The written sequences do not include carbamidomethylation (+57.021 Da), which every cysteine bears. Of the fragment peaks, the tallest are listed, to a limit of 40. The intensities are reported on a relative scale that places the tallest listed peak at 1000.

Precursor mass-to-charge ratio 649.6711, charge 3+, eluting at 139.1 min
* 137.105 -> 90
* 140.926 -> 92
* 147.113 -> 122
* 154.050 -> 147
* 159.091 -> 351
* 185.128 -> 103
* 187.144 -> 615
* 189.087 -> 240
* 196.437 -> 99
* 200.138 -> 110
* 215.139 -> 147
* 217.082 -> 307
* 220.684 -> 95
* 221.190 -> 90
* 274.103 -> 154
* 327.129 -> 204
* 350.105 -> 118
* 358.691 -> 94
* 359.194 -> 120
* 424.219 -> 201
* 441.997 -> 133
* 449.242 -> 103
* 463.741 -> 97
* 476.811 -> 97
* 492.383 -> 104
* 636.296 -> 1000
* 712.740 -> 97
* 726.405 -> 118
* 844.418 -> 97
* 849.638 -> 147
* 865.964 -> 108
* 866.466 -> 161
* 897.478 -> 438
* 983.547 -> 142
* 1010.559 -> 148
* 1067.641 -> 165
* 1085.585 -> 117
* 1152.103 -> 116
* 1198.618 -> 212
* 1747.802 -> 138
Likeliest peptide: SEGLLRELWNIPDNYK, 0.90
Mods: none; Molecular formula: C88H135N23O27; Intensity explained: 42%; Species: Sparus aurata; Measured neutral mass: 1945.991 Da; Order not fixed by the main ion series: S1-E2, L4-N10, P12-D13, N14-Y15
Annotated peaks: {"147.11": "y1", "424.22": "y3", "636.30": "y5", "865.96": "y14^2+", "217.08": "b2", "274.10": "b3", "1198.62": "b10", "189.09": "a2", "327.13": "PDN internal", "159.09": "imm. W", "866.47": "y14^2+ 13C"}

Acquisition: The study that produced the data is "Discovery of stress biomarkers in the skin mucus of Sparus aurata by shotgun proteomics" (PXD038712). Sample from Sparus aurata. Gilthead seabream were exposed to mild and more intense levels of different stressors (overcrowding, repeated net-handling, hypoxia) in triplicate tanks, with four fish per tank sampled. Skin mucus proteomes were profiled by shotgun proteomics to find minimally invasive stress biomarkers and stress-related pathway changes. The sample: material: skin mucus; treatment: hypoxia. For digestion, trypsin was used. What were the spectra measured on? Q Exactive.